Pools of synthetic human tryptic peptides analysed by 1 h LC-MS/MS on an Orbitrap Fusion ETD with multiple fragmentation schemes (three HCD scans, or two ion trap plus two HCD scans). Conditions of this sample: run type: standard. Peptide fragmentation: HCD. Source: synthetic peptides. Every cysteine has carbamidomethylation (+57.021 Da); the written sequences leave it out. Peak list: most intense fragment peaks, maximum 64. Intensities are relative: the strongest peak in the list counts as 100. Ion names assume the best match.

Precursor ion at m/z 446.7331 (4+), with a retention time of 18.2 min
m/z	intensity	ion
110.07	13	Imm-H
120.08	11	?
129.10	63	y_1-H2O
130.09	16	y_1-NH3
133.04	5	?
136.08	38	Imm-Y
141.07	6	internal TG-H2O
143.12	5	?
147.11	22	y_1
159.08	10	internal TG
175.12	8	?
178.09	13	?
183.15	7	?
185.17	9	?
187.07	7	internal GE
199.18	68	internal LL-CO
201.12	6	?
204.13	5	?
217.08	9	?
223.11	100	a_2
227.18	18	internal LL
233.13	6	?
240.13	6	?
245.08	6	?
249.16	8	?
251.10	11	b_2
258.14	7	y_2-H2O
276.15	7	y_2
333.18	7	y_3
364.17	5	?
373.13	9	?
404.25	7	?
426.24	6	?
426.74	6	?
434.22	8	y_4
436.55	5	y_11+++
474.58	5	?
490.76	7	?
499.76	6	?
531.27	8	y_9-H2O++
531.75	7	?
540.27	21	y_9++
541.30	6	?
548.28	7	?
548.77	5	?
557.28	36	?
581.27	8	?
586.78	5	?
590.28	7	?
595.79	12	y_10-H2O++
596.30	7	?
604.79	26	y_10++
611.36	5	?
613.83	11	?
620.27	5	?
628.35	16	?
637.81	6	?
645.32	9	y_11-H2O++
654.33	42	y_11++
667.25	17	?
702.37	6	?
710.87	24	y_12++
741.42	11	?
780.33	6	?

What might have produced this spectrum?
SYLLVEHQRSHTGEK 99%

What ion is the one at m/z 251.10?
The signal at m/z 251.10 is annotated b_2: the first 2 residues (SY), charge 1+.

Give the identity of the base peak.
The ion observed at m/z 223.11 is a_2. It represents the first 2 residues (SY), charge 1+, minus CO.